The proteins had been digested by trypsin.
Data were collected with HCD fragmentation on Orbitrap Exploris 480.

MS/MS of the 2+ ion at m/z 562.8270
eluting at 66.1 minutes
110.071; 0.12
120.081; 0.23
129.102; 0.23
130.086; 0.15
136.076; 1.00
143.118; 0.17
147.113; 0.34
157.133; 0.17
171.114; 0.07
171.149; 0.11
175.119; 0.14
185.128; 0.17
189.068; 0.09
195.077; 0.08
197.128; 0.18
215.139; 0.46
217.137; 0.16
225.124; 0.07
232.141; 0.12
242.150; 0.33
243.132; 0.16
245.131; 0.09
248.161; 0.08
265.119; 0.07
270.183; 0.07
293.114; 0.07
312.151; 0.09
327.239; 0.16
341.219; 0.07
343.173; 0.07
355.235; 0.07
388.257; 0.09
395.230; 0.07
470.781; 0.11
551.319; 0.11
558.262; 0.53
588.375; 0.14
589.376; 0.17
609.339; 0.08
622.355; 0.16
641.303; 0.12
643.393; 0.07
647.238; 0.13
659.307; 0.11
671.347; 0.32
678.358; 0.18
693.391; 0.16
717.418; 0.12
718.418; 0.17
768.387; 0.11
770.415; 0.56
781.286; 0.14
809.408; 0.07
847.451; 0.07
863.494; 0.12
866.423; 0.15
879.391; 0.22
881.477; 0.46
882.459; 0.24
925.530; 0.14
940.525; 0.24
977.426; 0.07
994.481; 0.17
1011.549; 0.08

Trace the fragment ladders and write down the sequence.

Charge 2+ and m/z 562.8270 put the neutral mass of the precursor at 1123.639 Da.

Take water plus a proton (19.018) as the start and read the y series from the C-terminus:
y1 175.119: +156.101 = R
y2 232.141: +57.022 = G
y 558.262: +326.121 = tentatively Y + Y
y 671.347: +113.085 = L/I
y 770.415: +99.068 = V
y 940.525: +170.110 = a gap (could be A + V, or G + L/I, in either order)
y 1011.549: +71.024 = A
How far from the last y ion to MH+? 113.10 = L/I

b ladder, starting at 1.007 for a proton, read from the N-terminus:
b2 185.128: +184.121 = a gap (could be A + L/I, in either order)
b3 242.150: +57.022 = G
b4 355.235: +113.085 = L/I

Sequence with mass gaps: LAGLVL(326.121 Da)GR. L stands for leucine or isoleucine, which have the same mass.

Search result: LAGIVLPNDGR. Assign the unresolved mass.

PND accounts for the 326.121 gap (calc. 326.123).
Whole peptide: calculated 1123.635 Da, measured 1123.639.

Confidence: firm
Matched peaks:
a2: 157.133
y1: 175.119
b2: 185.128
y2: 232.141
b3: 242.150
int GIV: 270.183
a4: 327.239
int AGIV: 341.219
b4: 355.235
y5: 558.262
y6: 671.347
y7: 770.415
y9: 940.525
y10: 1011.549